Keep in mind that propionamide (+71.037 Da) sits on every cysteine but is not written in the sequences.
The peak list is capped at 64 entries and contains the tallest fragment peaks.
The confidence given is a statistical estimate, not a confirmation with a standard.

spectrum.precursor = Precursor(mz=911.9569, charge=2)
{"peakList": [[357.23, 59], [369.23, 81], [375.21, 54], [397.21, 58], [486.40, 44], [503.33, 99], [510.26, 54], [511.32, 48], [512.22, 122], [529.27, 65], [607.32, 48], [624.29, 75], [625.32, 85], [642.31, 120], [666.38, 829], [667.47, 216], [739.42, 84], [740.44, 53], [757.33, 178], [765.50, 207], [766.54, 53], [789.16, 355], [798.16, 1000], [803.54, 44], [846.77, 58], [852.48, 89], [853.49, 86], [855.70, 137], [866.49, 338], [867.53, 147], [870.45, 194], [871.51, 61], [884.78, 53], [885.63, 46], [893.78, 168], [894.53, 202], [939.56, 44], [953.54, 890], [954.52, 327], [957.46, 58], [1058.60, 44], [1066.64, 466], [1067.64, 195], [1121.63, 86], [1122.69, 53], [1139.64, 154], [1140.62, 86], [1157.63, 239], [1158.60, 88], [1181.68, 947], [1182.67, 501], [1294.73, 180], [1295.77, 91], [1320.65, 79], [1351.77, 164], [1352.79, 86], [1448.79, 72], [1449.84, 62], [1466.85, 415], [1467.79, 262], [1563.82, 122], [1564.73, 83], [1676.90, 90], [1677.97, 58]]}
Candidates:
* IDQN(+0.98)GIDLSTVYQDIK, good
Chemical formula: C79H127N19O30 | Precursor mass error: -0.2 ppm | Explained intensity: 88% | Bond coverage: 15 of 15 | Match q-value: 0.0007 | Protein match: Tetracycline resistance protein Tn5397 (tetM, Q188V1) | Protein positions: 130-145 | Taxon: Clostridioides difficile
Fragment annotation:
375.21,y3
486.40,y4-NH3
503.33,y4
512.22,b5-NH3
529.27,b5
624.29,b6-H2O
625.32,b6-NH3
642.31,b6
666.38,y5
667.47,y5 13C
739.42,b7-H2O
757.33,b7
765.50,y6
766.54,y6 13C
789.16,y14-H2O++
798.16,y14++
852.48,b8-H2O
855.70,y15++
866.49,y7
867.53,y7 13C
870.45,b8
871.51,b8 13C
939.56,b9-H2O
953.54,y8
954.52,y8 13C
957.46,b9
1058.60,b10
1066.64,y9
1067.64,y9 13C
1139.64,b11-H2O
1157.63,b11
1158.60,b11 13C
1181.68,y10
1182.67,y10 13C
1294.73,y11
1295.77,y11 13C
1320.65,b12
1351.77,y12
1352.79,y12 13C
1466.85,y13
1467.79,y13 13C
1563.82,b14
1564.73,b14 13C
1676.90,b15
1677.97,b15 13C

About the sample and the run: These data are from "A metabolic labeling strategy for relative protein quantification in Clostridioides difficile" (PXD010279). This sample is of Clostridioides difficile 630 origin. Cytosolic protein from sonicated cells, 14N sample mixed 1:1 with 15N heavy standard, SDS-PAGE with 10 gel slices, in-gel trypsin digestion, iRT peptides; nanoLC C18 80 min gradient, LTQ Orbitrap Velos Pro, top-20 DDA. Recorded for this sample: strain: 630Δerm; material: cells; extract: cytosolic protein fraction; medium: brain heart infusion (BHI) complex medium; time: late exponential phase; internal standard: 15N-labelled cells grown on 15N-CDCM. Cleavage enzyme: trypsin. Fragment spectra were generated by CID and measured on LTQ Orbitrap Velos. Fragment masses are of low resolution, good to about 0.5 m/z.